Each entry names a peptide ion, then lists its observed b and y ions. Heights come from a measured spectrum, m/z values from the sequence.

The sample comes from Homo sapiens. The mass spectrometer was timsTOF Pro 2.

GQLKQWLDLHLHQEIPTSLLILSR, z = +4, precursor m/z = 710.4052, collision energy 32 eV
375.235 [826] "y3"
427.266 [413] "b4"
488.319 [413] "y4"
556.856 [567] "y10²⁺"
601.403 [456] "y5"
714.487 [364] "y6"
741.404 [395] "b6"
801.519 [462] "y7"
863.955 [487] "b14²⁺"
920.497 [506] "b15²⁺"
969.515 [487] "b8"
999.620 [407] "y9"
1063.063 [345] "b18²⁺"
1119.605 [999] "b19²⁺"
1176.147 [222] "b20²⁺"

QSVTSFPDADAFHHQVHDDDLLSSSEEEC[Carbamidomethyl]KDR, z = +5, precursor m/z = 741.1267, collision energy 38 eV
290.146 [248] "y2"
315.166 [421] "b3"
416.214 [189] "b4"
526.719 [545] "y8²⁺"
570.235 [448] "y9²⁺"
578.271 [281] "y4"
613.751 [999] "y10²⁺"
670.293 [470] "y11²⁺"
707.314 [394] "y5"
747.367 [302] "b7"
836.357 [254] "y6"
862.394 [313] "b8"
899.376 [556] "y15²⁺"
933.431 [529] "b9"
965.399 [254] "y7"
967.905 [394] "y16²⁺"
1048.458 [65] "b10"
1052.431 [400] "y8"
1139.463 [394] "y9"
1149.998 [275] "y19²⁺"
1226.495 [356] "y10"
1266.564 [178] "b12"
1420.612 [421] "y24²⁺"
1526.652 [194] "y26²⁺"

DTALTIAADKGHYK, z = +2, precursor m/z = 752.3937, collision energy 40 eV
288.119 [594] "b3"
401.203 [939] "b4"
502.251 [623] "b5"
632.352 [999] "y5"
747.378 [732] "y6"
757.409 [495] "b8"
818.416 [386] "y7"
872.436 [752] "b9"
889.453 [663] "y8"
1002.537 [326] "y9"
1103.584 [218] "y10"

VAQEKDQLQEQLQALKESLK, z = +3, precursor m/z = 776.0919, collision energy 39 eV
299.171 [725] "b3"
428.214 [677] "b4"
456.743 [693] "b8²⁺"
476.271 [781] "y4"
515.319 [999] "y9²⁺"
520.772 [765] "b9²⁺"
556.309 [564] "b5"
579.348 [975] "y10²⁺"
604.366 [516] "y5"
643.869 [733] "y11²⁺"
649.323 [669] "b11²⁺"
671.336 [362] "b6"
705.865 [644] "b12²⁺"
717.451 [491] "y6"
764.441 [830] "y13²⁺"
788.488 [201] "y7"
799.394 [660] "b7"
805.413 [145] "b14²⁺"
885.983 [491] "y15²⁺"
912.479 [226] "b8"
916.546 [838] "y8"
950.031 [459] "y16²⁺"
1014.552 [395] "y17²⁺"
1029.630 [330] "y9"
1078.582 [330] "y18²⁺"
1090.582 [508] "b19²⁺"
1114.100 [637] "y19²⁺"
1157.689 [693] "y10"
1169.580 [97] "b10"
1297.638 [298] "b11"
1414.790 [72] "y12"